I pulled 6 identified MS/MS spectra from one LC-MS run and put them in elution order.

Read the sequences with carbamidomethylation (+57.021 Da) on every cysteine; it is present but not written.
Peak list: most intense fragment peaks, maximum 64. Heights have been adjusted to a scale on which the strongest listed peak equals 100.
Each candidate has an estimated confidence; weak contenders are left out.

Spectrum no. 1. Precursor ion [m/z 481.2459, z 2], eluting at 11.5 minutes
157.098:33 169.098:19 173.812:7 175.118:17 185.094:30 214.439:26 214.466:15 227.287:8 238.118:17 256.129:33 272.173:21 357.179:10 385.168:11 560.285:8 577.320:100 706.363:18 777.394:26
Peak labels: y1 +R (175.118), y2 +P (272.173), y5 +PAH (577.320), y6 +E (706.363), y7 +A (777.394), b2 +SP (185.094), b3 +A (256.129), b4 +E (385.168), y5-17 (560.285), b3-18 (238.118), a2 (157.098), a4 (357.179), int(PA) (169.098)
Candidates, best first: {"SPAEPAHPR": "very high"}
Calculated monoisotopic mass: 960.4777 Da
Precursor error: -0.5 ppm
Backbone bonds with an ion: 5 of 8

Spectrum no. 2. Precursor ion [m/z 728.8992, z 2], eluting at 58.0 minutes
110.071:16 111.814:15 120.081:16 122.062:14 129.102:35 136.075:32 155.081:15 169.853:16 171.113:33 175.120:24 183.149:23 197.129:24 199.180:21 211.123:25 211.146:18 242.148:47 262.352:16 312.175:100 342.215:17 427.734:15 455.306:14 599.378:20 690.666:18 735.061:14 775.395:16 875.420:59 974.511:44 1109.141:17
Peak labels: y1 +R (175.120), y2 +H (312.175), y7 (875.420), y8 +V (974.511), b2 +LG (171.113), b3 +A (242.148), imm. H (110.071), imm. Y (136.075)
Candidates, best first: {"LGAAGLVTYALDHR": "high"}
Calculated monoisotopic mass: 1455.7834 Da
Precursor error: +0.3 ppm
Backbone bonds with an ion: 6 of 13
Taxon: Mycobacterium tuberculosis

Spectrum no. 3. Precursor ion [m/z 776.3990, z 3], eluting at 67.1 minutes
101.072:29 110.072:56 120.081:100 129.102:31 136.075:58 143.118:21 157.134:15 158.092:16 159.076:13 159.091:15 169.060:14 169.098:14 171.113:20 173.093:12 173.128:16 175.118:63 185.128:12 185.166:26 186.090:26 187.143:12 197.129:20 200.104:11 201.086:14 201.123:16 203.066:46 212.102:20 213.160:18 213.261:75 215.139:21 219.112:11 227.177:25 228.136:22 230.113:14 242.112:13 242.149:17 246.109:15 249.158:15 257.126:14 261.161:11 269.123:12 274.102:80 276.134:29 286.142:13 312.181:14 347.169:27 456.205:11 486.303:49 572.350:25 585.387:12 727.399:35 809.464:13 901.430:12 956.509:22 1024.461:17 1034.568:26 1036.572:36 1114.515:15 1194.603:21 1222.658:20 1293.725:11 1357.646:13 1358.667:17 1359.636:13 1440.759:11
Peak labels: y1 +R (175.118), y4 +PLT (486.303), y7 +SHV (809.464), y10 +GGL (1036.572), y11 +W (1222.658), y12 +A (1293.725), y13 +F (1440.759), b2 +SD (203.066), b3 +A (274.102), y1-17 (158.092), a3 (246.109), int(QFA) (347.169), imm. Q (101.072), imm. H (110.072), imm. F (120.081), imm. W (159.091)
Candidates, best first: {"SDAVEGTVQFAWGGLSHVPLTR": "high"}
Calculated monoisotopic mass: 2326.1706 Da
Precursor error: +2.0 ppm
Backbone bonds with an ion: 9 of 21
Taxon: Mycobacterium tuberculosis

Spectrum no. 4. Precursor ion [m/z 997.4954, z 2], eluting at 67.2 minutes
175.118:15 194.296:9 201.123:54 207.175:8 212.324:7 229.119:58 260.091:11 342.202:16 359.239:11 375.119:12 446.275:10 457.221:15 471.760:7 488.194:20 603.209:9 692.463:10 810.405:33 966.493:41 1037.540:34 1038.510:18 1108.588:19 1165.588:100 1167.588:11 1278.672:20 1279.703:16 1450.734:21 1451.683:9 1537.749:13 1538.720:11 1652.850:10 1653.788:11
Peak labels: y1 +R (175.118), y3 +LA (359.239), y4 +S (446.275), y7 +SNY (810.405), y9 +GV (966.493), y10 +A (1037.540), y11 +A (1108.588), y12 +G (1165.588), y13 +I (1278.672), y15 +GD (1450.734), y16 +S (1537.749), b2 +DL (229.119), b3 +L (342.202), b4 +D (457.221), a2 (201.123)
Candidates, best first: {"DLLDSGDIGAAGVSNYSLAR": "very high"}
Calculated monoisotopic mass: 1992.9752 Da
Precursor error: +0.5 ppm
Backbone bonds with an ion: 13 of 19
Taxon: Mycobacterium tuberculosis

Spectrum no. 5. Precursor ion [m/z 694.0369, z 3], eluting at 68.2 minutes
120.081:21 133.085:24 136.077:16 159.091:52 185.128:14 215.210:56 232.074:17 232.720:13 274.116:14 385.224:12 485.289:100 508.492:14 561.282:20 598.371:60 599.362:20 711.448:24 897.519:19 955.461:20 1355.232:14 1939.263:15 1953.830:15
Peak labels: y5 (485.289), y6 +L (598.371), y7 +L (711.448), y8 +W (897.519), b5 (561.282), b9 (955.461), int(AI) (185.128), imm. Y (136.077), imm. W (159.091)
Candidates, best first: {"GRPSYPPEAIDWLLPAAAR": "high"}
Calculated monoisotopic mass: 2079.0902 Da
Precursor error: -0.6 ppm
Backbone bonds with an ion: 6 of 18
Taxon: Mycobacterium tuberculosis

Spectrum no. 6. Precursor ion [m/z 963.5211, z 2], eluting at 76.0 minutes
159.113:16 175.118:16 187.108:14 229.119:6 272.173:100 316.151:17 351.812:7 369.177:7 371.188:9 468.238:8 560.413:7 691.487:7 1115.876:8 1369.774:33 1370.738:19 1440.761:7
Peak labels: y1 +R (175.118), y2 +P (272.173), y13 (1369.774), y14 +A (1440.761), b2 +SV (187.108), b3 +E (316.151), b5-18 (468.238), a2 (159.113), int(VE) (229.119), int(PAAE) (369.177)
Candidates, best first: {"SVEVAAPAAELFAIVADPR": "high"}
Calculated monoisotopic mass: 1925.0258 Da
Precursor error: +0.9 ppm
Backbone bonds with an ion: 6 of 18
Taxon: Mycobacterium tuberculosis

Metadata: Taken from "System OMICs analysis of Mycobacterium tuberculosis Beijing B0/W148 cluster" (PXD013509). The sample under study is from Mycobacterium tuberculosis. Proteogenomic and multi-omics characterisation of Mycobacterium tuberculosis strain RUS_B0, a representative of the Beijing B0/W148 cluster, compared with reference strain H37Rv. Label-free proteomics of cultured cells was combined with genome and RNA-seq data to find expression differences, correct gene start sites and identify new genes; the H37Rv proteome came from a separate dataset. The peptides come from proteins digested with trypsin. Data were collected on Q Exactive.